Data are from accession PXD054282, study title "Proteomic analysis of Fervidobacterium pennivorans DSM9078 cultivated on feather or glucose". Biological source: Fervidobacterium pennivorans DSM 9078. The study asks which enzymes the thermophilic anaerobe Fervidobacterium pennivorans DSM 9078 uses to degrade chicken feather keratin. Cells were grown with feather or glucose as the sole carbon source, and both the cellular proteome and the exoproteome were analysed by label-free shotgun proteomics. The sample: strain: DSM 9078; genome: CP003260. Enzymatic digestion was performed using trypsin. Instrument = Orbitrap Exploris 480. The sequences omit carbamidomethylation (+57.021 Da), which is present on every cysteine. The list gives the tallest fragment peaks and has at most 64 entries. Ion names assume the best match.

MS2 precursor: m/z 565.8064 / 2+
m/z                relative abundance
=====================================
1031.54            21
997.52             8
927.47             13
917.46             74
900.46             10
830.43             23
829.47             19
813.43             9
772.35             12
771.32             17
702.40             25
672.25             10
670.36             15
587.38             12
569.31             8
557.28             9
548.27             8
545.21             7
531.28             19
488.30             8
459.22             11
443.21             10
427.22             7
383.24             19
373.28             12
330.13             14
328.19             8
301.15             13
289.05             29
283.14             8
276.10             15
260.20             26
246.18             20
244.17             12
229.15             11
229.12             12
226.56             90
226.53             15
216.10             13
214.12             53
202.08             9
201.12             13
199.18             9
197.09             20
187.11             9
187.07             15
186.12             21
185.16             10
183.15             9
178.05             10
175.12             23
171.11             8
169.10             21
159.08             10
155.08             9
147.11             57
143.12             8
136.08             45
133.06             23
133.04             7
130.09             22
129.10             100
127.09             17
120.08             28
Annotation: 147.11 is y1; 260.20 is y2; 373.28 is y3; 488.30 is y4; 587.38 is y5; 702.40 is y6; 1031.54 is y9; 214.12 is b2; 301.15 is b3; 129.10 is y1-H2O; 130.09 is y1-NH3; 813.43 is y7-NH3; 900.46 is y8-NH3; 197.09 is b2-NH3; 283.14 is b3-H2O; 186.12 is a2; 328.19 is int VDI
Rank 1: VNSQDVDIIK
Assignment confidence: 99%
Modifications: none
Monoisotopic mass: 1129.5979 Da
Error: +0.3 ppm
Share of listed intensity explained: 35%
Bond coverage: 9 of 9
Organism: Fervidobacterium pennivorans
Neutral mass: 1129.598 Da